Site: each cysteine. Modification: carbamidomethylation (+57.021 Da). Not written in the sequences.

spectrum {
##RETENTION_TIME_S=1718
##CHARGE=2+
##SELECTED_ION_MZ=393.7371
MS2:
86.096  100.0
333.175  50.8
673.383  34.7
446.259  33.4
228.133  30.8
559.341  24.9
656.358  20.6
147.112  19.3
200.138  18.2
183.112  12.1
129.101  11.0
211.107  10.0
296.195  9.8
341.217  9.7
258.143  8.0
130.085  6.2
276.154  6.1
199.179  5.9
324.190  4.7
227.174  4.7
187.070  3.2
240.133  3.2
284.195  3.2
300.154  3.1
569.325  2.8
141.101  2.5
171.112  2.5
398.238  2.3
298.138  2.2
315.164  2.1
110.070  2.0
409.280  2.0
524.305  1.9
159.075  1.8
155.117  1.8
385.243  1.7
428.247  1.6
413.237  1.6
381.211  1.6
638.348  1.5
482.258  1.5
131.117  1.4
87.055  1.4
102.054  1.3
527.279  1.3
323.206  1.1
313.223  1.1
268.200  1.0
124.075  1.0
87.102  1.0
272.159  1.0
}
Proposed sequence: INLLGEK, probability 0.50; alternatively INILGEK, probability 0.50
Neutral mass: 785.460 Da
Identified fragments (first sequence): 86.096 -> Imm-L/I, 87.055 -> Imm-N, 102.054 -> Imm-E, 129.101 -> y1-18, 130.085 -> y1-17, 147.112 -> y1, 159.075 -> internal GE-28, 171.112 -> internal LG, 187.070 -> internal GE, 199.179 -> internal LL-28, 200.138 -> a2, 211.107 -> b2-17, 227.174 -> internal LL, 228.133 -> b2, 258.143 -> y2-18, 276.154 -> y2, 284.195 -> internal LLG, 300.154 -> internal LGE, 313.223 -> a3, 315.164 -> y3-18, 323.206 -> b3-18, 324.190 -> b3-17, 333.175 -> y3, 341.217 -> b3, 398.238 -> internal NLLG, 413.237 -> internal LLGE, 428.247 -> y4-18, 446.259 -> y4, 559.341 -> y5, 656.358 -> y6-17, 673.383 -> y6

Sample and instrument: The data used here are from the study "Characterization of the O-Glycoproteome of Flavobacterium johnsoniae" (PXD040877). Organism(s): Flavobacterium johnsoniae UW101. Proteins were cut into peptides with trypsin. Spectra from Orbitrap Fusion Lumos.